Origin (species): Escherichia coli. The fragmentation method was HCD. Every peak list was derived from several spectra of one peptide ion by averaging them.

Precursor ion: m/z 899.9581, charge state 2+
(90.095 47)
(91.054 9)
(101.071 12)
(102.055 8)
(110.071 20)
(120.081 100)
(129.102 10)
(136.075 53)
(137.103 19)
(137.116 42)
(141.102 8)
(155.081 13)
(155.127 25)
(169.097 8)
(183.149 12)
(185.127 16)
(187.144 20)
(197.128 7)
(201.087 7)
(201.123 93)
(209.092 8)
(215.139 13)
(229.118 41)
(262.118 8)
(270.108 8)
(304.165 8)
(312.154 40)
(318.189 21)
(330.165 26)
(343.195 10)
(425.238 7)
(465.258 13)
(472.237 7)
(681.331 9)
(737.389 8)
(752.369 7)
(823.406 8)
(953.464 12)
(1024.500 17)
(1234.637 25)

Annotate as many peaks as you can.
185.127 [y1] | 343.195 [y3] | 472.237 [y4] | 737.389 [y6] | 953.464 [y8] | 1024.500 [y9] | 1234.637 [y11] | 304.165 [b3] | 129.102 [a2] | 102.055 [imm E] | 120.081 [imm F]

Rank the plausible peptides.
{"VGFFNPIASEK[Label:13C(6)15N(2)]EEGTR[Label:13C(6)15N(4)]": "99%"}

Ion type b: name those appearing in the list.
b3.

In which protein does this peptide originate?
Small ribosomal subunit protein bS16 (rpsP, P0A7T3), residues 36 to 51.